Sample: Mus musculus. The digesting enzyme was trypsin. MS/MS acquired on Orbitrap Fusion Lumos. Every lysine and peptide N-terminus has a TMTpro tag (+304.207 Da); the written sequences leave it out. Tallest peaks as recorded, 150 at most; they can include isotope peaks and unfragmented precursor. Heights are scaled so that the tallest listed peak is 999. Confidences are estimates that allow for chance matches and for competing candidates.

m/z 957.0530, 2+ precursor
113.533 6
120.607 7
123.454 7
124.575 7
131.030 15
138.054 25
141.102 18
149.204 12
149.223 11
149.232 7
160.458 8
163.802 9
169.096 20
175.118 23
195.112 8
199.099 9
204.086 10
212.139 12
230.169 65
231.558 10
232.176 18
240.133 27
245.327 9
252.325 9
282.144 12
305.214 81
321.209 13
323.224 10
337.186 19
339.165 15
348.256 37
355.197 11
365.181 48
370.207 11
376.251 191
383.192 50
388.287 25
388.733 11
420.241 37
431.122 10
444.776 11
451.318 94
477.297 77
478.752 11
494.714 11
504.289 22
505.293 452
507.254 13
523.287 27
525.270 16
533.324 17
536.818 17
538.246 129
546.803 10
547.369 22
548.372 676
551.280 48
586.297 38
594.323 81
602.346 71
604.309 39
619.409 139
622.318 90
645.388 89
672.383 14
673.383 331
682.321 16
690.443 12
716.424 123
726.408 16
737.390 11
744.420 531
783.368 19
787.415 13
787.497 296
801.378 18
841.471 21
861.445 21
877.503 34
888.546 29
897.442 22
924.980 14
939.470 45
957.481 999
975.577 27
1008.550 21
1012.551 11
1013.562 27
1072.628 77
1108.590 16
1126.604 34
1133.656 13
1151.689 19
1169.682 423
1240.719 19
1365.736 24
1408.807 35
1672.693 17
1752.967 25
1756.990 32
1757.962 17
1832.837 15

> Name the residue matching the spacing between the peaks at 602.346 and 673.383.
The peaks are 71.037 apart, matching alanine (A) with residue mass 71.037.

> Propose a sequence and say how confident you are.
AEPAAPPSTPAAPK
Confidence: 99%

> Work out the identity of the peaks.
548.372: y_2+
744.420: b_5+
505.293: b_2+
1169.682: y_9+
673.383: b_4+
787.497: y_5+
376.251: b_1+
619.409: y_3+
716.424: a_5+
451.318: y_1+
645.388: a_4+
305.214: tag ion
1072.628: y_8+
477.297: a_2+
602.346: b_3+
383.192: int(PPST)
551.280: int(PPSTPA)
348.256: a_1+
1408.807: y_12+
1126.604: b_9+
888.546: y_6+
975.577: y_7+
240.133: int(PAA)
1365.736: b_12+
841.471: b_6+
169.096: int(PA)
337.186: int(PAAP)
1240.719: y_10+
141.102: int(PA-CO)
536.818: y_8++
1108.590: b_9-H2O+
726.408: b_5-H2O+
282.144: int(PPS)
690.443: y_4+
195.112: int(PP)

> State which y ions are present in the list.
y1, y2, y3, y4, y5, y6, y7, y8, y9, y10 and y12.

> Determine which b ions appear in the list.
b1, b2, b3, b4, b5, b6, b9 and b12.

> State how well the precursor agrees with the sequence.
The computed m/z is 957.0530; the error is therefore 0.0 ppm.